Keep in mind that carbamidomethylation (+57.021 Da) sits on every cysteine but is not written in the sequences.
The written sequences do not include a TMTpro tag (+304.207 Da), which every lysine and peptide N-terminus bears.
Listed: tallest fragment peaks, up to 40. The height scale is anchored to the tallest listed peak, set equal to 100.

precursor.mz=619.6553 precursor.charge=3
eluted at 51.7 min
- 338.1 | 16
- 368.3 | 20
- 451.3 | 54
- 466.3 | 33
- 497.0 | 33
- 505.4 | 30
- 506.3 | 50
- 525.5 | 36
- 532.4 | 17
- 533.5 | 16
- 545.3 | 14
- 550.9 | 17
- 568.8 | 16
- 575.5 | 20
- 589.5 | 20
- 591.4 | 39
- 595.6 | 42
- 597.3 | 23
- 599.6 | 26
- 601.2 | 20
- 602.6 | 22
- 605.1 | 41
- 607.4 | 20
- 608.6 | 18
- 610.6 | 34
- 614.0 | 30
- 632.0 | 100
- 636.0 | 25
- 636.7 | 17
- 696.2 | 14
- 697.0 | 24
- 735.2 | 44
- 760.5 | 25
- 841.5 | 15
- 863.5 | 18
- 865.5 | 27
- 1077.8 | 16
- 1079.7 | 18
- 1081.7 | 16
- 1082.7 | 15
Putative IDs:
1. TVMVQEGNVEGAYR 99%
Modifications: only the fixed ones | Calculated monoisotopic mass: 1855.9423 Da | Error: +1.0 ppm | Explained intensity: 35% | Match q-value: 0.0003 | Observed mass: 1855.944 Da | Residues whose order the peaks leave open: T1-V2, M3-Q5, N8-V9, G11-A12, Y13-R14
Peaks accounted for:
- 338.1: y2
- 466.3: y4
- 595.6: y5
- 865.5: y8
- 505.4: b2
- 863.5: b5
- 525.5: b7(2+)
- 632.0: b9(2+)
- 760.5: b12(2+)
- 602.6: y11-H2O(2+)
- 614.0: precursor-H2O(3+)

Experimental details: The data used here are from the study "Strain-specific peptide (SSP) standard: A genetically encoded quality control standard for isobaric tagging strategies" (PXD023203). The origin of the sample is Mus musculus. Mouse liver proteins digested with trypsin, peptides labelled with TMTpro 16-plex, pooled 1:1 across channels, C18 SPE; Orbitrap Eclipse LC-MS with hrMS2, SPS-MS3 or RTS-MS3 acquisition, with or without FAIMS. Recorded for this sample: material: liver; mixed channels: liver from 8 mouse strains (129S1/SvImJ, A/J, C57BL/6J, CAST/EiJ, NOD/ShiLtJ, NZO/HlLtJ, PWK/PhJ, WSB/EiJ). Digestion was done with trypsin. Fragment spectra were generated by CID and measured on Orbitrap Eclipse. Fragments were measured at unit resolution, so match them within 0.5 m/z.